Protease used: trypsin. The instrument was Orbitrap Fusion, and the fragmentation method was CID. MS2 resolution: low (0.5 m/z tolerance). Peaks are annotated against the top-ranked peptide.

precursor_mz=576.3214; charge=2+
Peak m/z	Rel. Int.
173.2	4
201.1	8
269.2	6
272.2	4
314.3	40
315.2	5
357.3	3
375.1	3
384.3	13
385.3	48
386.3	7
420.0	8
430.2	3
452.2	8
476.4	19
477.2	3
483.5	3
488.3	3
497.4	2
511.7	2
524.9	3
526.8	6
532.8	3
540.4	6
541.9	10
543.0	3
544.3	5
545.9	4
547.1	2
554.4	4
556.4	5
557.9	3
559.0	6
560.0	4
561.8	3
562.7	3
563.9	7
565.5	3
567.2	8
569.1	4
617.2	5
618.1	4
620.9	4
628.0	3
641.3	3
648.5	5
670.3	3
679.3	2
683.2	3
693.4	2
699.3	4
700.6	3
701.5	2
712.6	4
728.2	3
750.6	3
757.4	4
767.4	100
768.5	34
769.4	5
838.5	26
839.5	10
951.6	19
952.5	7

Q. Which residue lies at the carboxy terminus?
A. Arginine, symbol R.

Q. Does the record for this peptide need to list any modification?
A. No.

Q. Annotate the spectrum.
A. 452.2 is y4, 670.3 is y6, 767.4 is y7, 384.3 is y7(2+), 838.5 is y8, 951.6 is y9, 476.4 is y9(2+), 201.1 is b2, 314.3 is b3, 385.3 is b4, 700.6 is b7, 757.4 is b8, 173.2 is a2, 357.3 is a4, 567.2 is p-H2O(2+), 386.3 is b4+i, 768.5 is y7+i, 839.5 is y8+i, 952.5 is y9+i

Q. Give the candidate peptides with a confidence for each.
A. SLLAPFAGGYR
P(correct): 99%

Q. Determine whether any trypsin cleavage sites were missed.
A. None present.

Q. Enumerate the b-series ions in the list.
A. b2, b3, b4, b7 and b8.

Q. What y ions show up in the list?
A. y4, y6, y7, y8 and y9.

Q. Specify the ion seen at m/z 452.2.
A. m/z 452.2 represents y4, namely the last 4 residues (GGYR), charge 1+.